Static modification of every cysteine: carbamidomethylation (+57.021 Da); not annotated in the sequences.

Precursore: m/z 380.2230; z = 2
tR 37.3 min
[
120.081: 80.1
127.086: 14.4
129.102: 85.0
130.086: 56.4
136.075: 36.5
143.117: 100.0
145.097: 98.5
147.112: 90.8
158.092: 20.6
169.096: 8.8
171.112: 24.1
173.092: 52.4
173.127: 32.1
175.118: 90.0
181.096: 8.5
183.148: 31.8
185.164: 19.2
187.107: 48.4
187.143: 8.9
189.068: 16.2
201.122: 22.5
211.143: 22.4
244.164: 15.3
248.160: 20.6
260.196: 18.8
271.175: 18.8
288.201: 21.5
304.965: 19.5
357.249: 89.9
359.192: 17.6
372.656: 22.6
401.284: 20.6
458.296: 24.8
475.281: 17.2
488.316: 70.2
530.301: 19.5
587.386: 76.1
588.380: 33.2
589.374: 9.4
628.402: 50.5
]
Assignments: y1 (147.112) | y2 (260.196) | y3 (357.249) | y4 (458.296) | y6 (628.402) | b2 (189.068) | y1-H2O (129.102) | y1-NH3 (130.086)
Potential peptides: {"MGITPLK": "almost certain"}
Formula: C34H62N8O9S | Calculated mass: 758.4360 Da | Mass error: -6.0 ppm | Matched intensity: 28% | Bond coverage: 6 of 6 | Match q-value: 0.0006 | Organism: Mus musculus | Observed mass: 758.431 Da | Stretches of unproven order: none

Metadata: Sample organism: Mus musculus. Sample details: material: male germ cells; fraction: fraction 4. For digestion, trypsin was used. The mass spectrometer used was Q Exactive HF, with HCD as the fragmentation method.